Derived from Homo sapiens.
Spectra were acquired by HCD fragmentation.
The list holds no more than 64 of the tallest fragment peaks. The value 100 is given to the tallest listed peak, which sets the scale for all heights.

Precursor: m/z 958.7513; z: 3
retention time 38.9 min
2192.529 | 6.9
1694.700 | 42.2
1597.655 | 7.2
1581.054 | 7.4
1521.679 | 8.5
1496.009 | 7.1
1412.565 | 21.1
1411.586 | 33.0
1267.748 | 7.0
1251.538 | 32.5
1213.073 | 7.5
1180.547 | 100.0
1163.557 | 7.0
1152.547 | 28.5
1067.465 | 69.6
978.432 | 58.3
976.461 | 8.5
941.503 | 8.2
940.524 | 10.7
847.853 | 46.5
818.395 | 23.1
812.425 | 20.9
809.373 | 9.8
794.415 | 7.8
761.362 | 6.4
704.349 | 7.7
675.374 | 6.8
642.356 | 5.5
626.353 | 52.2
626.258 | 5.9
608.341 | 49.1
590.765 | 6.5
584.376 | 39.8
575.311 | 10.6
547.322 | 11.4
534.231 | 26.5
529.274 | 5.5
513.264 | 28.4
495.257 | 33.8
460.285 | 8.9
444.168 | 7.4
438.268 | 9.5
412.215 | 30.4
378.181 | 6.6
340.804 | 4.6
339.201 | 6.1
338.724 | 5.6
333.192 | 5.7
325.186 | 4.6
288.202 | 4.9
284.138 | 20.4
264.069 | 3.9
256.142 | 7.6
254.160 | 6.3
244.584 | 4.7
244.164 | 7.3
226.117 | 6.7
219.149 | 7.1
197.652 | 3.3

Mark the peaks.
b10	1180.547
b9	1067.465
y8	978.432
y13++	847.853
y13	1694.700
y11	1411.586
y10	1251.538
a10	1152.547
b9++	534.231
y7	818.395
int. PW	284.138
y5	575.311
b7	809.373
y4	460.285
y6	704.349
int. PW-CO	256.142
int. PWC[Carbamidomethyl]	444.168
y12	1597.655
b2	254.160
y2	288.202

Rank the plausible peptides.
{"PRPEAEEEELPWC[Carbamidomethyl]C[Carbamidomethyl]IC[Carbamidomethyl]NEDATLR": "99%"}

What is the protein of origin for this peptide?
Abscission/NoCut checkpoint regulator (ZFYVE19, Q96K21), residues 409 to 431.